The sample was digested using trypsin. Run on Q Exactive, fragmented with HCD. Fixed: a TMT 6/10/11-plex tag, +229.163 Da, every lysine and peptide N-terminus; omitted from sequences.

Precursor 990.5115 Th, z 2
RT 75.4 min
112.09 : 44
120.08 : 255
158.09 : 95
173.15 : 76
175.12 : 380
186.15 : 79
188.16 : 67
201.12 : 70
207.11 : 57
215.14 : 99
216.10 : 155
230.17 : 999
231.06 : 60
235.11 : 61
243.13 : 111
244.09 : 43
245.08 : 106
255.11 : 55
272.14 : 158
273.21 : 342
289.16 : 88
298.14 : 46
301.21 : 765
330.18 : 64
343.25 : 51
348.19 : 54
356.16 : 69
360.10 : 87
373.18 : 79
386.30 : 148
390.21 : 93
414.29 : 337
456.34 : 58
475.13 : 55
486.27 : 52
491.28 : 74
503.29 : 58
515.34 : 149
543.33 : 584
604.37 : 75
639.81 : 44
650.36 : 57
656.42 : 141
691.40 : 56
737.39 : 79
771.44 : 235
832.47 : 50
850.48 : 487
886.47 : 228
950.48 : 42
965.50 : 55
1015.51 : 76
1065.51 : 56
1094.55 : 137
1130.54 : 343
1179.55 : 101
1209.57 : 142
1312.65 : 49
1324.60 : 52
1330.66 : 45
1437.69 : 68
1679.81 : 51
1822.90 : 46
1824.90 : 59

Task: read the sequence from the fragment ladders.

For precursor m/z 990.5115 and charge 2+: neutral mass 1979.008 Da.

y fragments, read from the C-terminus, starting with one water and one proton (19.018):
y1 175.12: +156.10 = R
y2 289.16: +114.04 = N
y3 390.21: +101.05 = T
y4 503.29: +113.08 = L/I
y5 650.36: +147.07 = F
y6 737.39: +87.03 = S
y7 850.48: +113.09 = L/I
y8 965.50: +115.02 = D
y9 1094.55: +129.05 = E
y10 1209.57: +115.02 = D
y11 1324.60: +115.03 = D
y12 1437.69: +113.09 = L/I
y14 1679.81: +242.12 = a gap that could be E + L/I, or N + Q
Final y -> MH+: 300.21 = A with the terminal +229.16

Take a proton (1.007) as the start and read the b series from the N-terminus:
b1 301.21: +300.20 = A with the terminal +229.16
b2 414.29: +113.08 = L/I
b3 543.33: +129.04 = E
b4 656.42: +113.09 = L/I
b5 771.44: +115.02 = D
b6 886.47: +115.03 = D
b7 1015.51: +129.04 = E
b8 1130.54: +115.03 = D
b10 1330.66: +200.12 = a gap that could be L/I + S, or T + V

The peptide matched here is ALELDDEDISFLTNR; its mass is calculated as 1979.005 Da. The masses do not tell L from I, so that choice is not read from the ladders.

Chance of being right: 99%
Peak labels: 112.09 is immonium R-NH3 | 120.08 is immonium F | 158.09 is y(1)-NH3 | 175.12 is y(1) | 201.12 is int IS | 207.11 is int SF-CO | 215.14 is int LT | 216.10 is int TN | 230.17 is tag ion | 231.06 is int DD | 235.11 is int SF | 243.13 is int LE | 245.08 is int DE | 272.14 is y(2)-NH3 | 273.21 is a(1) | 289.16 is y(2) | 301.21 is b(1) | 330.18 is int ISF-H2O | 348.19 is int ISF | 360.10 is int DDE | 373.18 is y(3)-NH3 | 386.30 is a(2) | 390.21 is y(3) | 414.29 is b(2) | 475.13 is int DDED | 486.27 is y(4)-NH3 | 503.29 is y(4) | 515.34 is a(3) | 543.33 is b(3) | 650.36 is y(5) | 656.42 is b(4) | 737.39 is y(6) | 771.44 is b(5) | 832.47 is y(7)-H2O | 850.48 is y(7) | 886.47 is b(6) | 965.50 is y(8) | 1015.51 is b(7) | 1094.55 is y(9) | 1130.54 is b(8) | 1209.57 is y(10) | 1312.65 is b(10)-H2O | 1324.60 is y(11) | 1330.66 is b(10) | 1437.69 is y(12) | 1679.81 is y(14)